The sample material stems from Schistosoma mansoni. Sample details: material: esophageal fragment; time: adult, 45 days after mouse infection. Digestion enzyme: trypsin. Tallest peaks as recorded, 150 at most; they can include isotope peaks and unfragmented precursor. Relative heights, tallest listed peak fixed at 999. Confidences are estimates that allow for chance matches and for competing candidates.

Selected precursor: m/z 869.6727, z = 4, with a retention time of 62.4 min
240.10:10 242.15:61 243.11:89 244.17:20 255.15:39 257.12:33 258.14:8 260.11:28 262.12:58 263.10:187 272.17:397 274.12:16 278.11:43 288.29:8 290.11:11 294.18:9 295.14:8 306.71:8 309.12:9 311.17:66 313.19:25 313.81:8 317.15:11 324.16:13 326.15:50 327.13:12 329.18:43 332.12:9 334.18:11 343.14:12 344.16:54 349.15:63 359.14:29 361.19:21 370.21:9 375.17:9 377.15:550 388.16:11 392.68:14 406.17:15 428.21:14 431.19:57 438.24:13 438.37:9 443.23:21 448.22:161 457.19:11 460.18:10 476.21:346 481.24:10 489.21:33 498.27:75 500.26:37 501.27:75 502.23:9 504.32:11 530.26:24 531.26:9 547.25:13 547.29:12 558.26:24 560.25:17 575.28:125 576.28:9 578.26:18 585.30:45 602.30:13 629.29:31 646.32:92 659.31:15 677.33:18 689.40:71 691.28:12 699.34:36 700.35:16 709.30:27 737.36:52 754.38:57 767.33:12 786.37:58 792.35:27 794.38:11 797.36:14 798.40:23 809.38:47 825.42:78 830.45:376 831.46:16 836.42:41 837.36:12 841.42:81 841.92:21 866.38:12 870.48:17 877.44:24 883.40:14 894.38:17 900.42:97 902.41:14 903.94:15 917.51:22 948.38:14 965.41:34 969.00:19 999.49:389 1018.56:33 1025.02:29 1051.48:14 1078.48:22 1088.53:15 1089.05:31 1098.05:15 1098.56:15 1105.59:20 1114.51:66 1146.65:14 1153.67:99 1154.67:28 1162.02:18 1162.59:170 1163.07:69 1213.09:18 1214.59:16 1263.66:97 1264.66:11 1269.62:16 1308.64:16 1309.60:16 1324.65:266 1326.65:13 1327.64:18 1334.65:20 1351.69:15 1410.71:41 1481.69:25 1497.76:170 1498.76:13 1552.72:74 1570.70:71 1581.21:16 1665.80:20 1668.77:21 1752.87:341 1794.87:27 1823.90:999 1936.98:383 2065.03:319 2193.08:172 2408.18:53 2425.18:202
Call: DFNVVAYNQTMQQIAASNRPIDVNSNSPEPR
Confidence: almost certain, 99%
Not ruled out: nothing close
PTMs: none | Monoisotopic mass: 3474.6586 Da | Precursor error: +0.9 ppm | Share of listed intensity explained: 68% | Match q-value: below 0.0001 | Observed mass: 3474.662 Da
Fragment matches: 272.17 y2, 498.27 y4, 585.30 y5, 699.34 y6, 786.37 y7, 900.42 y8, 999.49 y9, 1114.51 y10, 1324.65 y12, 841.42 y15^2+, 1752.87 y16, 1823.90 y17, 1936.98 y18, 969.00 y18^2+, 2065.03 y19, 2193.08 y20, 2425.18 y22, 1213.09 y22^2+, 263.10 b2, 377.15 b3, 476.21 b4, 575.28 b5, 646.32 b6, 809.38 b7, 1051.48 b9, 255.15 y2-NH3, 481.24 y4-NH3, 903.94 y17-NH3^2+, 1088.53 y20-NH3^2+, 2408.18 y22-NH3, 359.14 b3-H2O, 558.26 b5-NH3, 629.29 b6-NH3, 792.35 b7-NH3, 349.15 a3, 448.22 a4, 547.29 a5, 242.15 int QI, 243.11 int NQ, 257.12 int QQ, 260.11 int MQ, 262.12 int FN, 278.11 int YN, 313.19 int NVV, 324.16 int PEP, 326.15 int NQT-H2O, 334.18 int VAY, 344.16 int NQT, 361.19 int FNV, 370.21 int QQI, 388.16 int MQQ, 406.17 int YNQ, 489.21 int QTMQ, 576.28 b5 isotope